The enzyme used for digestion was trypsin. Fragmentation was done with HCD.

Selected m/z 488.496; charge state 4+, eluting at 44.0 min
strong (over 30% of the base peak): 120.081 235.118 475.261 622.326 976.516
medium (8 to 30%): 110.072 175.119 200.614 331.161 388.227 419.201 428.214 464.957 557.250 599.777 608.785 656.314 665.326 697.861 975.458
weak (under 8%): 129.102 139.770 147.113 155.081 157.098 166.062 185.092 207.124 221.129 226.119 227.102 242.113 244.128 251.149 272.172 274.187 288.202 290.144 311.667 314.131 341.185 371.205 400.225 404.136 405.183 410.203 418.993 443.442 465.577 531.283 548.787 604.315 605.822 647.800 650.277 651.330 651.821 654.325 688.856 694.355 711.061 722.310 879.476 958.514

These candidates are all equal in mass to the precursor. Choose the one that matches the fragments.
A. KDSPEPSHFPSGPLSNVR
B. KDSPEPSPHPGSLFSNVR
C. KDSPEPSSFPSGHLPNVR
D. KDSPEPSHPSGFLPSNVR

Answer: B (KDSPEPSPHPGSLFSNVR).

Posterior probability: 99%
Ions assigned:
m/z 110.07: immonium H
m/z 120.08: immonium F
m/z 155.08: int. PG
m/z 157.10: int. SP-CO
m/z 175.12: y1
m/z 185.09: int. SP
m/z 207.12: int. PH-CO
m/z 226.12: b2-H2O
m/z 227.10: b2-NH3
m/z 235.12: int. PH
m/z 242.11: int. PGS
m/z 244.13: b2
m/z 274.19: y2
m/z 311.67: y5²⁺
m/z 314.13: b3-NH3
m/z 331.16: b3
m/z 371.21: y3-NH3
m/z 388.23: y3
m/z 410.20: b4-H2O
m/z 419.20: int. PSPH
m/z 428.21: b4
m/z 465.58: y13³⁺
m/z 475.26: y4
m/z 548.79: y10-NH3²⁺
m/z 557.25: b5
m/z 599.78: b12-H2O²⁺
m/z 604.32: y5-H2O
m/z 605.82: y11²⁺
m/z 608.79: b12²⁺
m/z 622.33: y5
m/z 656.31: b13-H2O²⁺
m/z 665.33: b13²⁺
m/z 688.86: y13-H2O²⁺
m/z 697.86: y13²⁺
m/z 879.48: y8
m/z 958.51: y9-H2O
m/z 975.46: b9
m/z 976.52: y9